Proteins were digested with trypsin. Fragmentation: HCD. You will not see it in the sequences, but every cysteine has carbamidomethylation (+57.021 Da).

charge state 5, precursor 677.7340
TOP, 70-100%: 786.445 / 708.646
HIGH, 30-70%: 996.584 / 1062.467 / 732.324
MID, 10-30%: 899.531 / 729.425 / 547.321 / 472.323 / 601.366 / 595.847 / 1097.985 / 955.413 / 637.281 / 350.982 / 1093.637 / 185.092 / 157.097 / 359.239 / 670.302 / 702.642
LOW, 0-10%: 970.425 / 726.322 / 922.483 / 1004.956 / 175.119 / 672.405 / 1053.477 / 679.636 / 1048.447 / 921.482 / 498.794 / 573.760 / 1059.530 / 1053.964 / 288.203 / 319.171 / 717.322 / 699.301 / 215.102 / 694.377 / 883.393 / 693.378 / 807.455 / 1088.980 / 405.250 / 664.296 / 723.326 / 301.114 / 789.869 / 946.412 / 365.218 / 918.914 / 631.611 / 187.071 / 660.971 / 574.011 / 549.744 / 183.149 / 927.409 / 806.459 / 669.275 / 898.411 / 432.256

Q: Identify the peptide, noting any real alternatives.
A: SPSSPIHEEDEEKLSEDVDAPPPLGGAELALR
Estimated probability: 0.99

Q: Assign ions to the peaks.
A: 157.10: a2 | 175.12: y1 | 185.09: b2 | 187.07: int(DA) | 215.10: int(DV) | 288.20: y2 | 359.24: y3 | 365.22: y7²⁺ | 405.25: int(PPPL) | 472.32: y4 | 498.79: y10²⁺ | 547.32: y11²⁺ | 595.85: y12²⁺ | 601.37: y5 | 637.28: b17³⁺ | 669.28: b12²⁺ | 670.30: b18³⁺ | 672.41: y6 | 708.65: b19³⁺ | 729.43: y7 | 732.32: b20³⁺ | 786.45: y8 | 789.87: b14²⁺ | 899.53: y9 | 955.41: b17²⁺ | 996.58: y10 | 1004.96: b18²⁺ | 1062.47: b19²⁺ | 1088.98: b20-H2O²⁺ | 1093.64: y11 | 1097.99: b20²⁺

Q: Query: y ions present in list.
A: y1, y2, y3, y4, y5, y6, y7, y8, y9, y10, y11 and y12.

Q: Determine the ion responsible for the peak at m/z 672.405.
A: What appears at m/z 672.405 is y6, namely the last 6 residues (AELALR), charge 1+.

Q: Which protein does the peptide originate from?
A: E3 ubiquitin-protein ligase MGRN1 (MGRN1, O60291), residues 457 to 488.

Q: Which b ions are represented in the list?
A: b2, b12, b14, b17, b18, b19 and b20.